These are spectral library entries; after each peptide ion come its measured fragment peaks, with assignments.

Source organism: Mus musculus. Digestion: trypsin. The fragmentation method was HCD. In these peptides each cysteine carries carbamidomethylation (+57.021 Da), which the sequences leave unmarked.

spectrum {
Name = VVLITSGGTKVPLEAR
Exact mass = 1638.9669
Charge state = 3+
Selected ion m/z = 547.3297
|Ion m/z|height|annotation|
|:-:|:-:|:-:|
|1215.673|59|y12|
|1114.619|60|y11|
|1004.500|50||
|993.516|246||
|976.494|71||
|879.474|999||
|878.472|233||
|861.464|54||
|847.488|99||
|842.476|55||
|732.406|774||
|731.404|388||
|721.423|252|y14++|
|685.387|60||
|684.410|52||
|664.879|137|y13++|
|631.358|621||
|630.356|441||
|608.336|248|y12++|
|585.333|198|y5|
|578.303|58||
|557.814|65|y11++|
|531.288|343||
|529.277|80||
|488.258|58||
|485.287|65||
|466.250|91||
|446.208|51||
|445.211|64||
|427.196|69||
|426.272|83||
|418.211|56||
|416.261|229||
|361.185|69||
|325.721|59||
|316.164|64||
|312.227|50|b3|
|288.202|73||
|284.682|104||
|284.186|54||
|262.118|80||
|249.123|75||
|246.155|115|y2|
|234.123|154||
|227.175|55||
|221.128|74||
|219.149|90||
|214.118|790||
|211.144|72||
|202.107|184||
|201.123|54||
|199.179|109||
|199.144|201|b2|
|197.092|253||
|186.123|121||
|183.149|97||
|175.119|273|y1|
|171.149|344|a2|
|169.097|206||
|147.113|61||
|136.075|163||
|129.102|121||
|123.117|78||
|120.081|393||
}
Certainty: confident, 99%